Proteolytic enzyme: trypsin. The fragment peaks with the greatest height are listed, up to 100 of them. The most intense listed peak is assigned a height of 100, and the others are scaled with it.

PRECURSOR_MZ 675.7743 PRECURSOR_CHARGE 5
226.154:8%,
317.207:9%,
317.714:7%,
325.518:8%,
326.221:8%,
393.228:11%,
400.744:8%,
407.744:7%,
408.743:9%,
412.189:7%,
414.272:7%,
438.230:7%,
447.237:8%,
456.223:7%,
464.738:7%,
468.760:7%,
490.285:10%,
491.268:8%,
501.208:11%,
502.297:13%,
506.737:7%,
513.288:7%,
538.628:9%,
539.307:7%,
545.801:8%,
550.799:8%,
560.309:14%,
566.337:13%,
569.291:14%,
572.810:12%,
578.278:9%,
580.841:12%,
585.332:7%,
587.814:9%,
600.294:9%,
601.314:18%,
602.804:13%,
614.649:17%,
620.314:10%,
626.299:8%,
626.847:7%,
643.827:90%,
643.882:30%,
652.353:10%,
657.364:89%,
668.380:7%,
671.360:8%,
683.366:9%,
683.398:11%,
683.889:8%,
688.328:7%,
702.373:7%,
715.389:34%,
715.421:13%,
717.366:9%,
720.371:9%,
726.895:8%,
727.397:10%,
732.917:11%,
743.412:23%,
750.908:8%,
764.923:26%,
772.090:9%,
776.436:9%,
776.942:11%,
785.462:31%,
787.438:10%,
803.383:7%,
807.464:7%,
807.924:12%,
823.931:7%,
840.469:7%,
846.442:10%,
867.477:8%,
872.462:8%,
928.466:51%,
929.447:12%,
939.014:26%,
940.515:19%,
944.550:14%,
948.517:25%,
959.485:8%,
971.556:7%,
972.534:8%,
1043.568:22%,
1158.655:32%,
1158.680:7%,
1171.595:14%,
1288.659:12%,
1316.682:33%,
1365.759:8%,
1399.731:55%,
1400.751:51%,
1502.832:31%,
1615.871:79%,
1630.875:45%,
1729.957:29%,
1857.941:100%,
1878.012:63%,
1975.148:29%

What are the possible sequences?
RKPM(ox)TITQAENIVFVQTDKPIYKPGQTVR
Estimated probability: 99%

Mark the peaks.
y7^2 = 393.228, internal-KPIY = 502.297, b9-18^2 = 513.288, y5 = 560.309, b5-64 = 566.337, b11^2 = 643.827, y11^2 = 643.882, y6 = 657.364, internal-PM(ox)TITQ = 688.328, a6 = 715.421, b6 = 743.412, b20^3 = 772.090, y7 = 785.462, y16^2 = 939.014, y8 = 948.517, b8 = 972.534, b9 = 1043.568, y10 = 1158.655, y23^2 = 1316.682, b12 = 1399.731, y13 = 1502.832, y14 = 1630.875, y15 = 1729.957

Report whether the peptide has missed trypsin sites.
missed=1; after R1.

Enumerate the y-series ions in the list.
y5, y6, y7, y8, y10, y11, y13, y14, y15, y16 and y23.